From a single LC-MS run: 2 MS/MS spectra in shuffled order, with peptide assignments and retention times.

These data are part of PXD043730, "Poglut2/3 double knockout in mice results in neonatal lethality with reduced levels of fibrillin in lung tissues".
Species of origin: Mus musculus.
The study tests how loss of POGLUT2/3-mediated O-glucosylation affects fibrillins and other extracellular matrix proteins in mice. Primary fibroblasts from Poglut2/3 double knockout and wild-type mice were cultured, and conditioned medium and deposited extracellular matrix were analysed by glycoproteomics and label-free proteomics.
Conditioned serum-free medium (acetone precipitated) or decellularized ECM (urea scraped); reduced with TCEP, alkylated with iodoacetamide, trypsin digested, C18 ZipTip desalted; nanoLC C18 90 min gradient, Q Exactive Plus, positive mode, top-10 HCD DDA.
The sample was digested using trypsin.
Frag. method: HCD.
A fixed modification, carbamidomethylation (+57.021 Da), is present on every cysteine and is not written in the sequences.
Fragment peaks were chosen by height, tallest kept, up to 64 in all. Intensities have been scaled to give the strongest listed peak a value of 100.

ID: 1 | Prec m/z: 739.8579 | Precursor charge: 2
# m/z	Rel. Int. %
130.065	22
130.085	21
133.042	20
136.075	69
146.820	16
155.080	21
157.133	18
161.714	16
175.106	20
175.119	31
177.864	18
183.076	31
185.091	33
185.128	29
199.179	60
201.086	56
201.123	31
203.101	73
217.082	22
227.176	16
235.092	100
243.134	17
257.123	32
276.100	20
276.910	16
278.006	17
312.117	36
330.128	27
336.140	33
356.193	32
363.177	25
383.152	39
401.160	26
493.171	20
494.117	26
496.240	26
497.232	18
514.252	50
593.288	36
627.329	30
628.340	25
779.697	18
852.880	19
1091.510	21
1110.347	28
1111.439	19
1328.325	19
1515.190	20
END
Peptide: EAEALLQSMGLTTD (99%)
Peaks accounted for: 183.076 b2-H2O | 201.086 b2 | 217.082 y2-H2O | 235.092 y2 | 276.100 int SMG | 312.117 b3-H2O | 330.128 b3 | 336.140 y3 | 383.152 b4-H2O | 401.160 b4 | 496.240 b5-H2O | 514.252 b5 | 627.329 b6
Retention time: 58.7 min

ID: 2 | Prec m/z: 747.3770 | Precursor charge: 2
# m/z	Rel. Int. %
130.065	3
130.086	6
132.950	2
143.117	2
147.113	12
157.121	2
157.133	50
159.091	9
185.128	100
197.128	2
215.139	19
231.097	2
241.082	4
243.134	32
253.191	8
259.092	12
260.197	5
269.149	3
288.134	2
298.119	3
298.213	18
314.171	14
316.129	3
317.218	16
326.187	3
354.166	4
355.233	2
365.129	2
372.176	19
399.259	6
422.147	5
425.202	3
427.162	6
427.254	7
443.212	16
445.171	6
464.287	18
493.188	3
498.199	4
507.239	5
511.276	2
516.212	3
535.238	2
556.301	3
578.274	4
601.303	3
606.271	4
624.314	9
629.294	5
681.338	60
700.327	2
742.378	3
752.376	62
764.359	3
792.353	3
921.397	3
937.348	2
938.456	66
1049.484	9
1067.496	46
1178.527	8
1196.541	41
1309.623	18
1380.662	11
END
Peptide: IALEEWAGCFGIK (99%)
Peaks accounted for: 130.086 y1-NH3 | 147.113 y1 | 157.133 a2 | 159.091 imm W | 185.128 b2 | 215.139 int LE-CO | 231.097 int EE-CO | 241.082 int EE-H2O | 243.134 int LE | 259.092 int EE | 260.197 y2 | 288.134 int EW-CO | 298.119 int EW-H2O | 298.213 b3 | 314.171 int ALE | 316.129 int EW | 317.218 y3 | 354.166 int LEE-H2O | 365.129 int GCF | 372.176 int LEE | 399.259 a4 | 422.147 int GCFG | 427.162 int EEW-H2O | 427.254 b4 | 443.212 int ALEE | 445.171 int EEW | 464.287 y4 | 516.212 int EEWA | 556.301 b5 | 624.314 y5 | 681.338 y6 | 742.378 b6 | 752.376 y7 | 938.456 y8 | 1049.484 y9-H2O | 1067.496 y9 | 1178.527 y10-H2O | 1196.541 y10 | 1309.623 y11 | 1380.662 y12
Retention time: 58.7 min